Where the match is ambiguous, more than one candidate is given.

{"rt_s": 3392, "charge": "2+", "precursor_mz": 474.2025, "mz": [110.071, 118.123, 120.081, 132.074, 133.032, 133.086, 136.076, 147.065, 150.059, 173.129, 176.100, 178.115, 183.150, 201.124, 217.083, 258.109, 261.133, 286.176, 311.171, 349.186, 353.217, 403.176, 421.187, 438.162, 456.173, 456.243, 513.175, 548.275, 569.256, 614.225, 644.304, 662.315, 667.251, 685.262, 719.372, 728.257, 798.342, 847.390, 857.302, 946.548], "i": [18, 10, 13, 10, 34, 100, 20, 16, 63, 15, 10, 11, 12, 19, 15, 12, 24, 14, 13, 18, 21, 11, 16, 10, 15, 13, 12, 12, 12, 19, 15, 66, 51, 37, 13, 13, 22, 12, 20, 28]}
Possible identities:
1) DEMHTALM: 99%
Mods: none; Chemical formula: C38H62N10O14S2; Monoisotopic mass: 946.3888 Da; Precursor mass error: +1.7 ppm; Matched intensity: 29%; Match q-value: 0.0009; Order not shown by the fragments: D1-H4
Fragment matches:
y1: 150.059
b4: 513.175
b5: 614.225
b6: 685.262
b7: 798.342
b6-H2O: 667.251
a2: 217.083
int TAL: 286.176
H immonium: 110.071

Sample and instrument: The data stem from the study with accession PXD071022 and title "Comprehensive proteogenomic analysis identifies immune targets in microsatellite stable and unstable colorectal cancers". The sample is from Homo sapiens. Experimental condition: material: primary tumor tissue (large intestine); clinical group: colorectal adenocarcinoma; extract: HLA class I peptides (W6/32 immunoprecipitation). Undigested sample; no protease applied. The spectra were recorded on Orbitrap Ascend.